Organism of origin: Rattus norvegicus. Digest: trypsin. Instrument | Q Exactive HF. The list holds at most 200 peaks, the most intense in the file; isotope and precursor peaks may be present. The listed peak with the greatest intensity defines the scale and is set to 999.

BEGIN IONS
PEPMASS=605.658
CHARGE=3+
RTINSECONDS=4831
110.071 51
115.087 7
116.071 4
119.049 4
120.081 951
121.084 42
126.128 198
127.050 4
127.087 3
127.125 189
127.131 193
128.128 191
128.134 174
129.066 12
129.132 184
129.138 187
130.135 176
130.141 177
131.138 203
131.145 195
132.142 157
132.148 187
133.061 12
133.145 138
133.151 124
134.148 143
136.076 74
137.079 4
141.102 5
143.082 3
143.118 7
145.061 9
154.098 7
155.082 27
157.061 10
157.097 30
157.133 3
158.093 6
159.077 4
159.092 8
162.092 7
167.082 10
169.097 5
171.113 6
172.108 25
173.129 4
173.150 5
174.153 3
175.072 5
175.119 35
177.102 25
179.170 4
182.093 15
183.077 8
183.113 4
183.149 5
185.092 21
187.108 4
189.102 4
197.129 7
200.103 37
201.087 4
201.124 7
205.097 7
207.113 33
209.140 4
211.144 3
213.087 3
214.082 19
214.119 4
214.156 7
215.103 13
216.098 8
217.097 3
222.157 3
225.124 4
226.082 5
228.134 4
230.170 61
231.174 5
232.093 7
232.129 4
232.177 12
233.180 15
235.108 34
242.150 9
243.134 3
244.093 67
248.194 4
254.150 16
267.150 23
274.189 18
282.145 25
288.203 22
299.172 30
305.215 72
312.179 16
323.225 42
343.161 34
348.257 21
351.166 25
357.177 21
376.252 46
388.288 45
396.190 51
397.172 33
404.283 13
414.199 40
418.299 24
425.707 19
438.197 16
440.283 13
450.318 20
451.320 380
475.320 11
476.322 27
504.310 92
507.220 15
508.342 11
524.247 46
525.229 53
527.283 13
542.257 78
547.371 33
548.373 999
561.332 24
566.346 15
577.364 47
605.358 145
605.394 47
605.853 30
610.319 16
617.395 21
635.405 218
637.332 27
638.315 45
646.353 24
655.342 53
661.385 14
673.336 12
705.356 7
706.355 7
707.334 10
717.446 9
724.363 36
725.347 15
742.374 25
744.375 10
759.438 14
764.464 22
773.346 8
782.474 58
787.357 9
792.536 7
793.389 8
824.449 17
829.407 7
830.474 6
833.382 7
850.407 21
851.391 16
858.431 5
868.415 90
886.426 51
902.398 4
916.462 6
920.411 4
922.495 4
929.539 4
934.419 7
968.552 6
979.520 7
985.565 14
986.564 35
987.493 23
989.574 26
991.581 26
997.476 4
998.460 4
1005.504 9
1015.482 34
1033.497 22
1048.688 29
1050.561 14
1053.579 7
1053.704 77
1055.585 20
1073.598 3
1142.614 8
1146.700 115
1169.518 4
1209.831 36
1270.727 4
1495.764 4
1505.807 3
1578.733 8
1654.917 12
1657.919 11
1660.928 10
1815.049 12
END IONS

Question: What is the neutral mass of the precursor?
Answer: 1813.952 Da, found by subtracting 1.00728 from the m/z and multiplying the difference by 3.

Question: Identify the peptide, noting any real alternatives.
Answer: QAVDQISSGFFSPK[TMTpro]
P(correct): 0.99

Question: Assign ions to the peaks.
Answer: y2 548.373 | imm. F 120.081 | y1 451.320 | y3 635.405 | reporter ion 131.138 | reporter ion 126.128 | reporter ion 131.145 | reporter ion 127.131 | reporter ion 128.128 | reporter ion 127.125 | reporter ion 129.138 | reporter ion 132.148 | reporter ion 129.132 | reporter ion 130.141 | reporter ion 130.135 | reporter ion 128.134 | reporter ion 132.142 | reporter ion 134.148 | reporter ion 133.145 | reporter ion 133.151 | b9-H2O 868.415 | b5 542.257 | whole tag 305.215 | internal-DQ 244.093 | y4 782.474 | b6 655.342 | b5-NH3 525.229 | b4-H2O 396.190 | b9 886.426 | b5-H2O 524.247 | b6-NH3 638.315 | imm. F iso1 121.084 | b4 414.199 | b2 200.103 | b7-H2O 724.363 | y6 986.564 | b10-H2O 1015.482 | internal-VDQ 343.161 | internal-FS 235.108 | b4-NH3 397.172 | internal-FS-CO 207.113 | b3 299.172 | internal-SP-CO 157.097 | b6-H2O 637.332 | b7 742.374 | a2 172.108 | internal-GF-CO 177.102 | b3-NH3 282.145 | y4-H2O 764.464 | b10 1033.497 | internal-DQI 357.177 | internal-SP 185.092 | y3-H2O 617.395 | y7-H2O 1055.585 | internal-SSG-H2O 214.082 | b7-NH3 725.347 | b2-H2O 182.093 | internal-VD 215.103 | internal-SP-H2O 167.082 | internal-SS-H2O 157.061 | internal-QI 242.150 | internal-SG 145.061 | a10 1005.504 | internal-DQ-CO 216.098 | y8-H2O 1142.614 | b2-NH3 183.077 | internal-SSG 232.093 | internal-GF 205.097 | internal-AV-CO 143.118 | internal-IS 201.124 | internal-QI-CO 214.156 | b8 829.407 | y6-H2O 968.552 | internal-AV 171.113 | internal-SS 175.072 | a9 858.431 | internal-IS-H2O 183.113 | internal-VD-CO 187.108 | internal-SG-H2O 127.050 | y5 929.539 | internal-IS-CO 173.129 | internal-FS-H2O 217.097 | y7 1073.598

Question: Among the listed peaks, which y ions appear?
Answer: y1, y2, y3, y4, y5, y6 and y7.